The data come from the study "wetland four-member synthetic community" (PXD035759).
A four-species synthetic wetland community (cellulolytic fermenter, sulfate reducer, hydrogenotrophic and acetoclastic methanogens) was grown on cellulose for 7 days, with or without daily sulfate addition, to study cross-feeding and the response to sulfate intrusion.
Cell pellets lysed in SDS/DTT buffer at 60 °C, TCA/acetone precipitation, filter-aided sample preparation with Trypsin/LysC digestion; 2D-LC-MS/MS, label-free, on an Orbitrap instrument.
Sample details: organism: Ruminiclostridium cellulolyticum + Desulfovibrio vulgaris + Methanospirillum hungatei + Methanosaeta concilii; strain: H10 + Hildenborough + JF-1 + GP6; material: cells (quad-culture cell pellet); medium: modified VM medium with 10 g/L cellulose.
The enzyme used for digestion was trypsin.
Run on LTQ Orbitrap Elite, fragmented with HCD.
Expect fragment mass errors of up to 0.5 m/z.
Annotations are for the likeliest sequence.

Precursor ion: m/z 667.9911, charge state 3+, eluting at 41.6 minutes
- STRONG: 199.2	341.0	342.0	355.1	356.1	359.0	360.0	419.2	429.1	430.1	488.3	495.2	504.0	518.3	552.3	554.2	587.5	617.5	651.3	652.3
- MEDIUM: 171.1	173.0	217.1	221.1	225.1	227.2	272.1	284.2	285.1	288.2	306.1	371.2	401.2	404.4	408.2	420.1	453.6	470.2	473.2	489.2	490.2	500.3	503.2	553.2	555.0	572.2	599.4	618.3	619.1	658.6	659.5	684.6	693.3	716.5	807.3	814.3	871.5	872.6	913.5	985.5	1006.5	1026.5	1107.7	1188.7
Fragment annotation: b_2-H2O (217.1); b_3-H2O (288.2); b_3 (306.1); b_7²⁺ (359.0); y_4 (408.2); b_4 (419.2); y_5 (495.2); b_5-H2O or b_10-H2O²⁺ (500.3); b_5 (518.3); y_6 (552.3); y_6 13C (553.2); b_6-H2O (599.4); b_6 (617.5); b_6 13C (618.3); y_7 (651.3); y_7 13C (652.3); y_14²⁺ (693.3); b_7 (716.5); y_8 (814.3); y_9 (871.5); y_9 13C (872.6); y_10 (985.5); b_12 (1188.7)
Peptide candidates:
  FSALVVVGDENGYVGSGM(ox)GK (confidence 99%)
PTMs: oxidation on M18; Molecular formula: C87H136N22O30S; Mass error: +0.1 ppm; Explained intensity: 43%; Bond coverage: 12 of 19; Protein match: Small ribosomal subunit protein uS5 (rpsE, B8I7Z6); Species: Ruminiclostridium cellulolyticum